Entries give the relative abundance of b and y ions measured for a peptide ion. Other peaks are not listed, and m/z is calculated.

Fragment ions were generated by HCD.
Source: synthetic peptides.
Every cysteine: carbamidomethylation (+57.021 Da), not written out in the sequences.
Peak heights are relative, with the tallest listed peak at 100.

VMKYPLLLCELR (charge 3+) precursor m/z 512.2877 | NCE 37
175.119	23	y1
231.116	3	b2
288.203	38	y2
289.142	2	y4^2
310.167	3	b5^2
345.684	3	y5^2
359.211	6	b3
417.246	18	y3
507.294	2	y8^2
522.274	22	b4
577.276	100	y4
619.327	8	b5
690.360	77	y5
732.411	13	b6
803.444	38	y6
845.495	6	b7
916.528	6	y7
1013.581	26	y8
1176.645	6	y9

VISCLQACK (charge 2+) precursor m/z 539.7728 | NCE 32
147.113	5	y1
213.160	21	b2
300.192	2	b3
307.143	14	y2
378.181	21	y3
390.181	2	y6^2
433.697	3	y7^2
490.239	2	y8^2
506.239	13	y4
619.323	14	y5
779.354	13	y6
866.386	100	y7
979.470	8	y8

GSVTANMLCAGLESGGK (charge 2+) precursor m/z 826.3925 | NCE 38
145.061	4	b2
147.113	16	y1
204.134	21	y2
244.129	4	b3
261.156	44	y3
345.177	17	b4
348.188	100	y4
477.230	64	y5
590.314	18	y6
647.336	65	y7
718.373	60	y8
878.404	72	y9
991.488	44	y10
1122.528	14	y11
1236.571	15	y12
1307.608	6	y13

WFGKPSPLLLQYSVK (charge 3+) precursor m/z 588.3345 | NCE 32
147.113	37	y1
246.181	10	y2
333.213	15	y3
334.155	11	b2
369.213	6	y6^2
400.708	12	b7^2
457.250	8	b8^2
496.277	38	y4
513.792	4	b9^2
530.824	32	y9^2
616.324	4	b5
622.866	16	y11^2
624.335	54	y5
686.914	9	y12^2
703.356	11	b6
715.424	16	y13^2
737.419	100	y6
788.958	23	y14^2
850.503	71	y7
913.493	32	b8
963.587	18	y8
1026.577	16	b9
1060.640	26	y9
1147.672	5	y10
1244.725	49	y11

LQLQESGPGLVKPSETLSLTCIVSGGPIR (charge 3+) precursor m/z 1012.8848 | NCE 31
175.119	10	y1
242.150	100	b2
355.234	17	b3
385.256	5	y3
442.277	7	y4
483.293	9	b4
499.299	20	y5
586.331	45	y6
612.335	8	b5
685.399	46	y7
699.367	3	b6
737.408	2	y14^2
756.389	2	b7
782.422	4	b15^2
798.483	27	y8
832.946	2	b16^2
893.972	4	y17^2
958.019	15	y18^2
958.514	67	y9
1007.554	3	y19^2
1023.547	3	b10
1059.562	58	y10
1092.606	2	y21^2
1122.615	5	b11
1141.133	9	y22^2
1169.644	9	y23^2
1172.646	22	y11
1213.160	12	y24^2
1259.678	39	y12
1269.678	4	b24^2
1277.681	10	y25^2
1341.710	8	y26^2
1372.762	9	y13
1398.252	16	y27^2
1473.809	8	y14
1602.852	2	y15
1689.884	2	y16
1777.969	2	b17
1786.937	34	y17
1915.032	6	y18

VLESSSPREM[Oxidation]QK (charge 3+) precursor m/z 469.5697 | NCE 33
147.113	27	y1
213.160	26	b2
275.171	2	y2
342.202	3	b3
402.705	7	y6^2
422.207	4	y3
446.221	7	y7^2
489.737	18	y8^2
493.251	1	b9^2
533.253	54	y9^2
566.769	4	b10^2
597.775	100	y10^2
654.317	43	y11^2
707.350	1	y5
804.403	14	y6
891.435	7	y7
978.467	7	y8
1065.499	11	y9

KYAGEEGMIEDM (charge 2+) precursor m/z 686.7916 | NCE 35
150.058	100	y1
265.085	70	y2
292.166	3	b2
363.203	8	b3
394.128	4	y3
420.224	2	b4
507.212	1	y4
549.267	12	b5
678.309	12	b6
735.331	30	b7
866.371	82	b8
979.455	26	b9
1108.498	10	b10
1223.525	9	b11

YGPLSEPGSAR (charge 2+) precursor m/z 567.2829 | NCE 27
175.119	2	y1
221.092	4	b2
318.145	10	b3
390.210	1	y4
431.229	4	b4
457.241	100	y9^2
485.751	18	y10^2
487.262	50	y5
518.261	3	b5
616.305	18	y6
647.304	3	b6
703.337	50	y7
816.421	9	y8
913.474	5	y9
970.495	5	y10

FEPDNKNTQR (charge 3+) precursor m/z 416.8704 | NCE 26
175.119	3	y1
277.118	15	b2
303.178	1	y2
323.685	1	y5^2
380.707	17	y6^2
404.225	3	y3
438.220	8	y7^2
486.746	100	y8^2
518.268	11	y4
551.268	3	y9^2
646.363	3	y5
760.406	7	y6
875.433	5	y7